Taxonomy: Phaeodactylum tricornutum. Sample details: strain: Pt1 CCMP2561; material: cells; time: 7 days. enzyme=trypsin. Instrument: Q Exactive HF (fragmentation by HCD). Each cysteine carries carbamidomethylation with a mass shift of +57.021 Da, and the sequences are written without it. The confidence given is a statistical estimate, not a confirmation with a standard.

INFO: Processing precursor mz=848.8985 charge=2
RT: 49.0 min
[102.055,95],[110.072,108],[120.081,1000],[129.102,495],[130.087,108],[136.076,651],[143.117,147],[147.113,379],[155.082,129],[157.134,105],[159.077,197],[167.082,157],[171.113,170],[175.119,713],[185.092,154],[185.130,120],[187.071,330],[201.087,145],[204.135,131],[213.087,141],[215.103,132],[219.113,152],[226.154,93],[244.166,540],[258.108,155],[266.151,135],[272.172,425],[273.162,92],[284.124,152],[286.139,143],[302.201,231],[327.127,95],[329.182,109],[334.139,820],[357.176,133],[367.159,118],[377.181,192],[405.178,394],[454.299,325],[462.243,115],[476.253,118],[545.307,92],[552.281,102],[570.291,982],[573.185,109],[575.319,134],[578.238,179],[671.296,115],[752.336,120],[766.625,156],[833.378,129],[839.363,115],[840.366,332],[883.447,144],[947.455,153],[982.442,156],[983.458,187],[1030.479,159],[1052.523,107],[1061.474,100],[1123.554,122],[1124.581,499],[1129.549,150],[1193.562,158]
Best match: FADAVVM(+15.99)GDEAIM(+15.99)APK, secure, 99%
Molecular formula: C73H117N17O25S2
Monoisotopic mass: 1695.7848 Da
Intensity explained: 36%
Bond coverage: 9 of 15
From protein: Uncharacterized protein (PHATRDRAFT_35262, B7FY09)
Location: 8-23
Taxon: Phaeodactylum tricornutum
Precursor neutral mass: 1695.782 Da
Assignments: imm(E) = 102.055 | imm(F) = 120.081 | y1-H2O+ = 129.102 | y1-NH3+ = 130.087 | y1+ = 147.113 | b2+ = 219.113 | y2-H2O+ = 226.154 | y2+ = 244.166 | internal ADA = 258.108 | internal DAV = 286.139 | b3+ = 334.139 | internal ADAV = 357.176 | a4+ = 377.181 | b4+ = 405.178 | y4+ = 462.243 | y5+ = 575.319 | y9+ = 947.455 | y11+ = 1193.562